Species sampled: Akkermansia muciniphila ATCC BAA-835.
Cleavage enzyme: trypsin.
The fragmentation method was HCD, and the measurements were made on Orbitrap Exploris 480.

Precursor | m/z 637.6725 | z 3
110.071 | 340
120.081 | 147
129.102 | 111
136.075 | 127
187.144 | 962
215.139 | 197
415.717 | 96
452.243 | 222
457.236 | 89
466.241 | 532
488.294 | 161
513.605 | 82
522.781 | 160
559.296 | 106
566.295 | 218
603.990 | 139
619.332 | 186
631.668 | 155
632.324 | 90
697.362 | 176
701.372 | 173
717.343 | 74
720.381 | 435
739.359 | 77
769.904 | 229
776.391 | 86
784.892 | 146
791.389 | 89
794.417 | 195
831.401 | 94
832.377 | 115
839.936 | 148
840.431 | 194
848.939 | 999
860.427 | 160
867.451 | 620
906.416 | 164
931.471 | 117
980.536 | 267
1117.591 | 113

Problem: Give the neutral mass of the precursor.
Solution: The calculation (m/z − 1.00728) × 3 returns 1909.996 Da.

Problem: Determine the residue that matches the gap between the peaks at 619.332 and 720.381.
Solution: The interval measures 101.049 and matches threonine (T), residue mass 101.048.

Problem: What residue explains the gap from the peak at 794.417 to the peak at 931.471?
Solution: The residue mass of histidine (H) is 137.059, which matches the gap of 137.054.

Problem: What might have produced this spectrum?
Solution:
- TLGTHNGLHLFTMGQRK [secure]

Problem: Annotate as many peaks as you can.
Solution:
y4 488.294
y5 619.332
y6 720.381
y7 867.451
y8 980.536
y9 1117.591
y9 2+ 559.296
y12 2+ 701.372
y13 2+ 769.904
y15 2+ 848.939
y15 3+ 566.295
y16 3+ 603.990
b2 215.139
b8 794.417
b9 931.471
b9 2+ 466.241
b10 2+ 522.781
y1-H2O 129.102
y15-H2O 2+ 839.936
y15-NH3 2+ 840.431
b9-H2O 2+ 457.236
a2 187.144
parent-H2O 3+ 631.668
H immonium 110.071
F immonium 120.081
Probably co-isolated: GSGRPLEYFDEETREK/3 at m/z 638.30, with b7 697.362, y6 791.389, b8 860.427, y7 906.416